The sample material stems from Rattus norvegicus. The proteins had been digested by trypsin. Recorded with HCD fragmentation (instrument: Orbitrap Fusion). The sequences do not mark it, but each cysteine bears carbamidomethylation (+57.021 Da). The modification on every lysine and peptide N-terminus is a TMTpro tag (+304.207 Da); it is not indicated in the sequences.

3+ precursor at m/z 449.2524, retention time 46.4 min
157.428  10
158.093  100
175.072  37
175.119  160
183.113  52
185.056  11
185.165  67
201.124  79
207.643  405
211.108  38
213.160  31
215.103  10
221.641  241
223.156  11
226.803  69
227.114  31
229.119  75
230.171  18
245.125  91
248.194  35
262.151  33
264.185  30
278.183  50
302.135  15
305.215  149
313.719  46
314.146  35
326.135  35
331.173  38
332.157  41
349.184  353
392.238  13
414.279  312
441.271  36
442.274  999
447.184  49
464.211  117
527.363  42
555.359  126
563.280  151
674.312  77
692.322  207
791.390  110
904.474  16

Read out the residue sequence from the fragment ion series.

Precursor neutral mass is 1344.735 Da (m/z 449.2524, charge state 3+).

The y series goes from the C-terminus, and its starting value is water plus a proton (19.018):
y1 175.119: +156.101 = R
y2 262.151: +87.032 = S
y3 349.184: +87.033 = S
y4 464.211: +115.027 = D
y5 563.280: +99.069 = V
y6 692.322: +129.042 = E
y7 791.390: +99.068 = V
y8 904.474: +113.084 = L/I
Subtract the last y ion from the whole peptide (MH+): 441.27 = H with the terminal +304.21

b ladder (N-terminus first), start = proton (1.007):
b1 442.274: +441.267 = H with the terminal +304.21
b2 555.359: +113.085 = L/I

Assigned peptide HLVEVDSSR, theoretical mass 1344.732 Da. These steps cannot tell L from I.

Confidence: 99%
What each peak is: 158.093: y1-NH3; 175.072: internal SS; 175.119: y1; 185.165: internal LV-CO; 201.124: internal VE-CO; 211.108: internal VE-H2O; 213.160: internal LV; 215.103: internal VD; 221.641: b1^2; 229.119: internal VE; 245.125: y2-NH3; 262.151: y2; 278.183: b2^2; 302.135: internal VDS; 305.215: whole tag; 331.173: y3-H2O; 332.157: y3-NH3; 349.184: y3; 392.238: b4^2; 414.279: a1; 441.271: internal LVEV; 442.274: b1; 447.184: y4-NH3; 464.211: y4; 527.363: a2; 555.359: b2; 563.280: y5; 674.312: y6-H2O; 692.322: y6; 791.390: y7; 904.474: y8